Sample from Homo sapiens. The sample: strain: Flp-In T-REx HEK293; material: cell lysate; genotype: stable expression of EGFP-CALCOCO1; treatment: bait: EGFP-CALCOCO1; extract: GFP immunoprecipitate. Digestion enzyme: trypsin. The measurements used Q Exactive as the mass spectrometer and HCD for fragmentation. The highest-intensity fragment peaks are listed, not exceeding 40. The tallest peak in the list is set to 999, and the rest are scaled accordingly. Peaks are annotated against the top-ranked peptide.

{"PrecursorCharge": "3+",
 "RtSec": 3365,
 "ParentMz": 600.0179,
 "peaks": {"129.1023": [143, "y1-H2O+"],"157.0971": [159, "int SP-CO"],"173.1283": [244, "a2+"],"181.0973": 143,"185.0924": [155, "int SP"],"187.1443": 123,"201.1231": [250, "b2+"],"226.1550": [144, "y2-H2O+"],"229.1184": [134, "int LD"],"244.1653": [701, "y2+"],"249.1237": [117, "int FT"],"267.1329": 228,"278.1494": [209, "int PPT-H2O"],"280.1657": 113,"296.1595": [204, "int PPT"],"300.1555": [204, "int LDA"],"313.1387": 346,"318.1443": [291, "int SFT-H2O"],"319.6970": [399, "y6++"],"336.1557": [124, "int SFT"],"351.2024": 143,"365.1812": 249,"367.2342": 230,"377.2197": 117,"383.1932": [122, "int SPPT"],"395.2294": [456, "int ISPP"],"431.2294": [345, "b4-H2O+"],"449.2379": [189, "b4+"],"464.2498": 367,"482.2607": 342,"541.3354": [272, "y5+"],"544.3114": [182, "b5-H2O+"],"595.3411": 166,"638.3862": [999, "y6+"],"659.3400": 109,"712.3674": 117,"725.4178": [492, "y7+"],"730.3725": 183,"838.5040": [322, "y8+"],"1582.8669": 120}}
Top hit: ISFTILDAVISPPTVPK
Certainty: 90%
Monoisotopic mass: 1797.0288 Da | Error: +1.7 ppm | Observed mass: 1797.032 Da